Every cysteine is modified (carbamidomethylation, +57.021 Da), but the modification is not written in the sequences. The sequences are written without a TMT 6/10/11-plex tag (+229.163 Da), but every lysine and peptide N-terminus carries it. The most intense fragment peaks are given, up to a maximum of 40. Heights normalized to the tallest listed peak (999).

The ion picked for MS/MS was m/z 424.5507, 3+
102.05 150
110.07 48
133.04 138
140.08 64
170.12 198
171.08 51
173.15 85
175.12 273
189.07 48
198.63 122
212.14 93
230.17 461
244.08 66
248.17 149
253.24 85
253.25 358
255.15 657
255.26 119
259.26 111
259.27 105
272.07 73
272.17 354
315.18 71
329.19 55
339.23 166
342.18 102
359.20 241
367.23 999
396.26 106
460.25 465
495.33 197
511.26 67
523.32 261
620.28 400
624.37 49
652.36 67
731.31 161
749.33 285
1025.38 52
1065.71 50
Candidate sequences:
#1 HGVECTSPR (confident)
Modified residues: only the fixed ones | Monoisotopic mass: 1270.6291 Da | Precursor error: +0.9 ppm | Bond coverage: 7 of 8 | Taxon: Mytilus galloprovincialis | Neutral mass: 1270.630 Da
Ion assignments: 175.12 -> y1 +R, 272.17 -> y2 +P, 359.20 -> y3 +S, 460.25 -> y4 +T, 620.28 -> y5 +C, 749.33 -> y6 +E, 367.23 -> b1 +H, 523.32 -> b3 +GV, 652.36 -> b4 +E, 255.15 -> y2-NH3, 342.18 -> y3-NH3, 731.31 -> y6-H2O, 339.23 -> a1, 396.26 -> a2, 495.33 -> a3, 624.37 -> a4, 102.05 -> immonium E, 110.07 -> immonium H, 133.04 -> immonium C(cam), 230.17 -> whole tag

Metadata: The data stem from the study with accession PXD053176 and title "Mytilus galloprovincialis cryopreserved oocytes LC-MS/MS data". The sample analysed here came from Mytilus galloprovincialis. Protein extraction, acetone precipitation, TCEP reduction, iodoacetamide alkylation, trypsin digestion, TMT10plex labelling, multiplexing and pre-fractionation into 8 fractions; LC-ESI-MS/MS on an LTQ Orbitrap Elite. Conditions of this sample: material: oocytes; multiplexed conditions: seawater control, DMSO 1.5 M, ethylene glycol 1.5 M, each cryoprotectant with flash freezing or monitored slow freezing; fraction: 2. Proteolysis: trypsin. Measurements were performed with LTQ Orbitrap Elite as the instrument.